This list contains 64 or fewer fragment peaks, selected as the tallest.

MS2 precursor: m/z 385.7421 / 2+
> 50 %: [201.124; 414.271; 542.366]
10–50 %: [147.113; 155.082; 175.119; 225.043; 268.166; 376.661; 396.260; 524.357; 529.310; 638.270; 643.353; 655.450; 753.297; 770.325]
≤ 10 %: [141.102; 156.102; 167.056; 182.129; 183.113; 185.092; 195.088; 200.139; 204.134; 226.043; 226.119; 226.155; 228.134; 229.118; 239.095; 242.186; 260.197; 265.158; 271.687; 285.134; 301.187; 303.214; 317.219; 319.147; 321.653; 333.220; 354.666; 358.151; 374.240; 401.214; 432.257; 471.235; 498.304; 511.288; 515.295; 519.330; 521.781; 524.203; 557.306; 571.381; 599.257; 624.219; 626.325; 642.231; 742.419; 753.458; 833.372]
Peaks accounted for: 147.113: y1; 155.082: internal-PG; 201.124: a2; 226.155: internal-KP; 229.118: b2; 242.186: y2-H2O; 260.197: y2; 268.166: internal-PGL; 271.687: y5(2+); 317.219: y3; 396.260: y4-H2O; 414.271: y4; 511.288: b5; 542.366: y5; 655.450: y6
Possible identities:
  DIKPGLK | 99%
PTMs: none; Formula: C35H63N9O10; Calculated mass: 769.4698 Da; Error: -0.2 ppm; Bond coverage: 6 of 6; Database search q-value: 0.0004; Protein match: SOSS complex subunit B1 (Nabp2, Q8R2Y9); Protein positions: 9-15; Measured neutral mass: 769.470 Da; Order not fixed by the main ion series: none

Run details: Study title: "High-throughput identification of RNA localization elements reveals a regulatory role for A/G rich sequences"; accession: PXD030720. This sample is of Mus musculus origin. Sample details: material: RNA pull-down eluate from differentiated neuronal cell lysate; extract: desthiobiotinylated RNA affinity purification. Protease used: trypsin. Instrument of acquisition: Q Exactive HF. Processing: isotope clusters collapsed and converted to charge 1; other peaks left as measured.